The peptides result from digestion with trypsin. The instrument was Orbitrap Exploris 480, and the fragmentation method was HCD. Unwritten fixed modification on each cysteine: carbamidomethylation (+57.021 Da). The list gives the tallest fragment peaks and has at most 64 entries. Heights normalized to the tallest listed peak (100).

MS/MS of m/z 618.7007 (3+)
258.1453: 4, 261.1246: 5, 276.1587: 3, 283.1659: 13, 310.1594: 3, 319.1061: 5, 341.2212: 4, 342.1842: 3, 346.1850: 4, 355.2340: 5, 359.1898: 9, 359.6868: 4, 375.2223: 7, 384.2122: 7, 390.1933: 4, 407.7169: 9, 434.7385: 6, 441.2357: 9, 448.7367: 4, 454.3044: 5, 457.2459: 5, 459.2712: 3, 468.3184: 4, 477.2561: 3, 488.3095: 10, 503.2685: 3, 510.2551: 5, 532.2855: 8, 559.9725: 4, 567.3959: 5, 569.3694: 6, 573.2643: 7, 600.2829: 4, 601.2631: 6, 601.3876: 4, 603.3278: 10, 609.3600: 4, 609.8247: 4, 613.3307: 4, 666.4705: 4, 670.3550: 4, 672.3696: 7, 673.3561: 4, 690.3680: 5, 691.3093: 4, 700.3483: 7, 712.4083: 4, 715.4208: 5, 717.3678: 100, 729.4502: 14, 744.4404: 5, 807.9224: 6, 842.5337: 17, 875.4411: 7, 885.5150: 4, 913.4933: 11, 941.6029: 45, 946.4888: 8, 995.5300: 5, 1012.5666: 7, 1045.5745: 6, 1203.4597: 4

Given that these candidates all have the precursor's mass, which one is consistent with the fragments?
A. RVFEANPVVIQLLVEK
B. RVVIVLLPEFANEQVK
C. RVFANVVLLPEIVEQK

A, sequence RVFEANPVVIQLLVEK.

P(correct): 99%
Labelled peaks:
258.1453 → y2-H2O
276.1587 → y2
341.2212 → internal VIQ
355.2340 → internal IQL
359.1898 → b6^2
375.2223 → y3
407.7169 → b7^2
448.7367 → b8-NH3^2
454.3044 → internal VIQL
457.2459 → b8^2
468.3184 → internal IQLL
488.3095 → y4
532.2855 → b4
569.3694 → y10^2
601.3876 → y5
603.3278 → b5
700.3483 → b6-NH3
717.3678 → b6
729.4502 → y6
842.5337 → y7
913.4933 → b8
941.6029 → y8
995.5300 → b9-NH3
1012.5666 → b9